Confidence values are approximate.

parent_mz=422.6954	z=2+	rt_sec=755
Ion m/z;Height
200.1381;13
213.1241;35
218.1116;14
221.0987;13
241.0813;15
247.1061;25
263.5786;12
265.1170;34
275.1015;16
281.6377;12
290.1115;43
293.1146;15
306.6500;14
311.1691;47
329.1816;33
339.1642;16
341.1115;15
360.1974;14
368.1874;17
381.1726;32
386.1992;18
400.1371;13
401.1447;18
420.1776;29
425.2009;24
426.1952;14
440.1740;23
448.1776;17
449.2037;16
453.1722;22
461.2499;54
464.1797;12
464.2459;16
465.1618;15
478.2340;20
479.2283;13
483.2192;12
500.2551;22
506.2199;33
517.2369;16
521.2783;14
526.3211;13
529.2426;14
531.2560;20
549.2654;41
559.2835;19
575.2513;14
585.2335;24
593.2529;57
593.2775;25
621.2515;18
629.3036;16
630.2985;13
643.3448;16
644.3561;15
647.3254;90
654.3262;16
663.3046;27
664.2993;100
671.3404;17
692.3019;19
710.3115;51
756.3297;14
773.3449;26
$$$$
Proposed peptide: AKEYGNY
P(correct): 75%
Runners-up: anything else (25%)
Neutral mass: 843.376 Da
Matched peaks: b2 = 200.14, b3-H2O = 311.17, b3 = 329.18, b5-H2O = 531.26, b5 = 549.27, b6 = 663.30, y6 = 773.34

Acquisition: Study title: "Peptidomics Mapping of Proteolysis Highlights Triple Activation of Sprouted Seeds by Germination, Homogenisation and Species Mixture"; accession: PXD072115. Recorded on timsTOF Pro.